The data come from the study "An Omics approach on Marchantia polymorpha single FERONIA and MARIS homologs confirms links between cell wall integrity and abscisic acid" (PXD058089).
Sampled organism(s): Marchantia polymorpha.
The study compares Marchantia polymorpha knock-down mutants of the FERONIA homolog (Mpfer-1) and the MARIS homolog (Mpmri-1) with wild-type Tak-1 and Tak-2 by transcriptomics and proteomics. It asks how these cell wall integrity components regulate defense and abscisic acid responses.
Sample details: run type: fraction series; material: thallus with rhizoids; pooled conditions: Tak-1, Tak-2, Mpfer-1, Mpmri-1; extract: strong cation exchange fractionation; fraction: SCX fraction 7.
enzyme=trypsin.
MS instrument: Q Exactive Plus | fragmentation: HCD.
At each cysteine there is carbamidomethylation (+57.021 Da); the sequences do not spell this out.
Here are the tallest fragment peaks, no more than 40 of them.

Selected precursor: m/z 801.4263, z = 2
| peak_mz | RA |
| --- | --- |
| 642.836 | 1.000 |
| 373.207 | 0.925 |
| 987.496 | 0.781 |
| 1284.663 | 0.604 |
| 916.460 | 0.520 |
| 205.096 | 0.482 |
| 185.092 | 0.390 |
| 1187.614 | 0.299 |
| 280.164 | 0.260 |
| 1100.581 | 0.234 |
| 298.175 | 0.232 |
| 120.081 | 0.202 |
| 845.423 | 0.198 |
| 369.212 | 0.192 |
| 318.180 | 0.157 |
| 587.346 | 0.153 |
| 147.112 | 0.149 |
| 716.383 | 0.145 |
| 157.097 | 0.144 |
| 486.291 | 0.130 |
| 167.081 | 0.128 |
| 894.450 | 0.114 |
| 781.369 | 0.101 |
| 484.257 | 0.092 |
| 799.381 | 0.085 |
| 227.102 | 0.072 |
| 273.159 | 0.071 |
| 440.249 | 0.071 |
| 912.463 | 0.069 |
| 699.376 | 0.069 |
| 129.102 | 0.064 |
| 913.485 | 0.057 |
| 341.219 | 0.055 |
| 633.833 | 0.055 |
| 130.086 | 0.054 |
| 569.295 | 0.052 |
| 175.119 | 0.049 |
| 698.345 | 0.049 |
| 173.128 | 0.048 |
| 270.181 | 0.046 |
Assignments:
mz,ion
147.112,y1 +K
373.207,y3 +PE
486.291,y4 +L
716.383,y6 +ET
845.423,y7 +E
916.460,y8 +A
987.496,y9 +A
1100.581,y10 +I
1187.614,y11 +S
1284.663,y12 +P
642.836,y12++
699.376,y13++ +L
205.096,b2 +FG
318.180,b3 +L
129.102,y1-H2O
130.086,y1-NH3
633.833,y12-H2O++
484.257,b5-H2O
157.097,int PS-CO
167.081,int PS-H2O
185.092,int PS
227.102,int PE
280.164,int LPS-H2O
298.175,int LPS
369.212,int PSIA
440.249,int PSIAA
569.295,int PSIAAE
120.081,imm(F)
Peptide: FGLPSIAAEETLPEK
Probability correct: 0.99
Modifications: none
Calculated monoisotopic mass: 1600.8348 Da
Precursor mass error: +2.0 ppm
Explained intensity: 90%
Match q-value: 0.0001